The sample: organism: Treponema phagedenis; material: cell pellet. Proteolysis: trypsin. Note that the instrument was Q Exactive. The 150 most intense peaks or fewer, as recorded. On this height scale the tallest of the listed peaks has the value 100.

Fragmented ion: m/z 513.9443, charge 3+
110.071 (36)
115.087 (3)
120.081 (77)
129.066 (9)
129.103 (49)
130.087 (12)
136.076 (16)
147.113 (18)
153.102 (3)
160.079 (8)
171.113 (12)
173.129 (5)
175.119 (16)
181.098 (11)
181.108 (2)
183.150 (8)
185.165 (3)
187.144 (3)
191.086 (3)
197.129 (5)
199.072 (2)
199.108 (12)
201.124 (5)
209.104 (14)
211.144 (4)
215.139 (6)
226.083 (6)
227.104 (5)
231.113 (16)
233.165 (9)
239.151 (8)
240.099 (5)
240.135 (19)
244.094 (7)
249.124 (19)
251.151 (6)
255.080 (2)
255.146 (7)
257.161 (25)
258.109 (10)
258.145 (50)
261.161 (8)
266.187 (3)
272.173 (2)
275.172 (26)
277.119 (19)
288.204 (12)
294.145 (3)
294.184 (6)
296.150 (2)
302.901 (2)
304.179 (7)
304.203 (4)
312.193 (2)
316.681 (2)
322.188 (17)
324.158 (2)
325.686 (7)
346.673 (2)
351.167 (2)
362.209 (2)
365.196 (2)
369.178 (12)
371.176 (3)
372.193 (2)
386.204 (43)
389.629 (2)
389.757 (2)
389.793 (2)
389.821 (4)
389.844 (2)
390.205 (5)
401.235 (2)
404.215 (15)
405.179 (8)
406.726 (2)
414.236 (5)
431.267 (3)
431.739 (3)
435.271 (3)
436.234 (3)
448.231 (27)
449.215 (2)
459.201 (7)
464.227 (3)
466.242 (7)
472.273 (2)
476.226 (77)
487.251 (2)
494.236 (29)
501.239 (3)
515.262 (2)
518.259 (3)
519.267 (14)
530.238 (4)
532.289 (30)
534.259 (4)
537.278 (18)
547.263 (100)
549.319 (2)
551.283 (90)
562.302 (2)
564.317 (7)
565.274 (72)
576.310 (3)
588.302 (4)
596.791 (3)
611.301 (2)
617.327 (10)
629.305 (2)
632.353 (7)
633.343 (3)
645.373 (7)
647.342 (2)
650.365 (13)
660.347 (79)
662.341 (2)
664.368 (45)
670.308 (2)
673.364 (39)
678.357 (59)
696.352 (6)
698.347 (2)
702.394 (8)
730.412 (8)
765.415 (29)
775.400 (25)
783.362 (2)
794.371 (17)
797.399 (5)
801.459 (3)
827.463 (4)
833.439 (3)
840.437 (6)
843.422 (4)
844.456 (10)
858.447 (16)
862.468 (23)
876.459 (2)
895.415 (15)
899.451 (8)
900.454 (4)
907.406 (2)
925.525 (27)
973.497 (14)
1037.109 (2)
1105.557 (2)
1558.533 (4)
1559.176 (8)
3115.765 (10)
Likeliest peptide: ENLHALPTLFEQK
Certainty: 99%
Chemical formula: C70H110N18O21; Bonds covered: 10 of 12; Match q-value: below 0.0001; Order not shown by the fragments: E1-N2, L3-H4
Labelled peaks: [(147.113, "y1"), (275.172, "y2"), (404.215, "y3"), (551.283, "y4"), (664.368, "y5"), (765.415, "y6"), (862.468, "y7"), (431.739, "y7++"), (244.094, "b2"), (494.236, "b4"), (565.274, "b5"), (678.357, "b6"), (876.459, "b8"), (129.103, "y1-H2O"), (130.087, "y1-NH3"), (257.161, "y2-H2O"), (258.145, "y2-NH3"), (386.204, "y3-H2O"), (534.259, "y4-NH3"), (647.342, "y5-NH3"), (844.456, "y7-H2O"), (226.083, "b2-H2O"), (476.226, "b4-H2O"), (547.263, "b5-H2O"), (660.347, "b6-H2O"), (858.447, "b8-H2O"), (466.242, "a4"), (537.278, "a5"), (650.365, "a6"), (171.113, "int. PT-CO"), (181.098, "int. PT-H2O"), (181.108, "int. HA-CO"), (183.150, "int. LP-CO"), (187.144, "int. TL-CO"), (197.129, "int. TL-H2O"), (199.108, "int. PT"), (209.104, "int. HA"), (211.144, "int. LP"), (215.139, "int. TL"), (233.165, "int. LF-CO"), (240.099, "int. EQ-H2O"), (249.124, "int. FE-CO"), (251.151, "int. LH"), (258.109, "int. EQ"), (261.161, "int. LF"), (277.119, "int. FE"), (294.184, "int. LPT-H2O"), (312.193, "int. LPT"), (322.188, "int. LHA"), (362.209, "int. TLF"), (365.196, "int. NLH"), (372.193, "int. LFE-H2O"), (390.205, "int. LFE"), (405.179, "int. FEQ"), (435.271, "int. LHAL"), (436.234, "int. NLHA"), (518.259, "int. LFEQ"), (588.302, "int. PTLFE"), (110.071, "immonium H"), (120.081, "immonium F")]